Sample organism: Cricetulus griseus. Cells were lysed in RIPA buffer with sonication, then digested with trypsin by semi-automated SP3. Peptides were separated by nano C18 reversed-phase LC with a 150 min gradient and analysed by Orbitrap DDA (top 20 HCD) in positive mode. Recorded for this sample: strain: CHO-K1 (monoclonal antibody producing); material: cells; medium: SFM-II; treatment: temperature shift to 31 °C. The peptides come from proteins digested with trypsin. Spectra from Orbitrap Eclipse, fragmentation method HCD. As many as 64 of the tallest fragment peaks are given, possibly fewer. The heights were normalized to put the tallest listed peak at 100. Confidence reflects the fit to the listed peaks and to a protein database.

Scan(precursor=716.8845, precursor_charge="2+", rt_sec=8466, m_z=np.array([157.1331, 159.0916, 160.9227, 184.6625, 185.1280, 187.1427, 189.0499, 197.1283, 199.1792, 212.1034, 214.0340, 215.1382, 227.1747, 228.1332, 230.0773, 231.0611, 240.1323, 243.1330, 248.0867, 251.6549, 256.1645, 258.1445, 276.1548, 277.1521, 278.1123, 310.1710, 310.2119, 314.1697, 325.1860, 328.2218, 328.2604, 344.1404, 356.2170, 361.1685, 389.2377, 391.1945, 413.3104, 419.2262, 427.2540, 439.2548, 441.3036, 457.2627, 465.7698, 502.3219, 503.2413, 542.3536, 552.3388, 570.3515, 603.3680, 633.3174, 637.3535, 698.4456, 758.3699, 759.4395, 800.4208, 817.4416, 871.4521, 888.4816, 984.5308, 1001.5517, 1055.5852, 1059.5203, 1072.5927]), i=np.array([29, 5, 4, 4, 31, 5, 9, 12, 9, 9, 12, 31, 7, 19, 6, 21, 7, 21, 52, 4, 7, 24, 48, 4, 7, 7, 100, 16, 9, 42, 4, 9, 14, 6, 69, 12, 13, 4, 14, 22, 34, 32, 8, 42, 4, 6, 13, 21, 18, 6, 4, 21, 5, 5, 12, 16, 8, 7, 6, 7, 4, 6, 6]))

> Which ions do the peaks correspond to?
[(248.0867, "y2 +ND"), (361.1685, "y3 +L"), (503.2413, "y5 +AA"), (185.1280, "b2 +AL"), (314.1697, "b3 +E"), (427.2540, "b4 +L"), (817.4416, "b7 +LNY"), (1001.5517, "b9 +LA"), (1072.5927, "b10 +A"), (230.0773, "y2-H2O"), (231.0611, "y2-NH3"), (344.1404, "y3-NH3"), (637.3535, "b6-NH3"), (800.4208, "b7-NH3"), (984.5308, "b9-NH3"), (1055.5852, "b10-NH3"), (157.1331, "a2"), (256.1645, "int(LAA)"), (356.2170, "int(LEL)"), (391.1945, "int(LNY)"), (419.2262, "int(YLAA)")]

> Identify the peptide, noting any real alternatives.
ALELLNYLAALND, 0.99

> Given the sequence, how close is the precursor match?
m/z calculated: 716.8877. Resulting error: -4.5 ppm.